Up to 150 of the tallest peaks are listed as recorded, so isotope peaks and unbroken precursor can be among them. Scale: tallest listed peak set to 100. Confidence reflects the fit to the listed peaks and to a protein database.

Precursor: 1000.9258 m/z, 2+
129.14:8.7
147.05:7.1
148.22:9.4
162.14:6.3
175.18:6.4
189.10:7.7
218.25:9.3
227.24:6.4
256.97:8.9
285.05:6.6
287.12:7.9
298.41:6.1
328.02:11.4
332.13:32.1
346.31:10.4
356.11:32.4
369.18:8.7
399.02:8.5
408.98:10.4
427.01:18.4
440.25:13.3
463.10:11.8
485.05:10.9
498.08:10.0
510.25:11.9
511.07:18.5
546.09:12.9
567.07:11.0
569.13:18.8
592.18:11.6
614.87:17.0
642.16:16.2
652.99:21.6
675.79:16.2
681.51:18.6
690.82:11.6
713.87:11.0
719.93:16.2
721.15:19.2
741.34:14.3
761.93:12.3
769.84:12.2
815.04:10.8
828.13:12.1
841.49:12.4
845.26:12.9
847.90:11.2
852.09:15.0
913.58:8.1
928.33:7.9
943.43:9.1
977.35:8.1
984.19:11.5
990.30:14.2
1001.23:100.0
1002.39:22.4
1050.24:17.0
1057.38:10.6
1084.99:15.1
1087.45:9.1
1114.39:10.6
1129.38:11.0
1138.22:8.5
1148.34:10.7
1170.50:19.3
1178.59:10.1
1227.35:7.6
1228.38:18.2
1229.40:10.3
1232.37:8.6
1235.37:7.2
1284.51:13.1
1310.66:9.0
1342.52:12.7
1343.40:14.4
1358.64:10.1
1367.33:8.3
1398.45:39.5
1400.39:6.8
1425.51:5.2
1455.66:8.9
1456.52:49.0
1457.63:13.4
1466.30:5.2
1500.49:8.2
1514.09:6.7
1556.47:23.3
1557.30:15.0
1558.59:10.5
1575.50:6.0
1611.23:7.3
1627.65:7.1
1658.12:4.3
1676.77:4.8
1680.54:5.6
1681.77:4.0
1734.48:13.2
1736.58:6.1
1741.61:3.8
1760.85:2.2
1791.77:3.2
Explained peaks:
1398.45: y15
356.11: b5-H2O
332.13: y3
1556.47: y17
1170.50: y11
721.15: y6
427.01: b6-H2O
642.16: b9-H2O
852.09: y7
1557.30: y17 M+1
1284.51: y13
546.09: b7
463.10: y4
592.18: y5
984.19: b15-H2O
218.25: y2 or a3
1455.66: y16
129.14: y1-H2O
189.10: b2
1227.35: y12
1627.65: y18
147.05: y1
285.05: b4-H2O
1680.54: y19-H2O
Peptide: TSGGAATGGGGGGGGFMEEMNAK - 0.99
PTMs: none
Intensity explained: 28%
Bond coverage: 14 of 22
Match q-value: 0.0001
Order taken from the database: T1-S2, G3-A5, G13-F16, N21-A22

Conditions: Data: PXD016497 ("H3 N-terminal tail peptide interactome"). Biological source: Xenopus laevis. The sample: material: egg extract; extract: biotinylated H3.3 N-terminal tail peptide pull-down, streptavidin beads. Cleavage enzyme: trypsin. These are HCD spectra acquired on Orbitrap Fusion. Expect fragment mass errors of up to 0.5 m/z.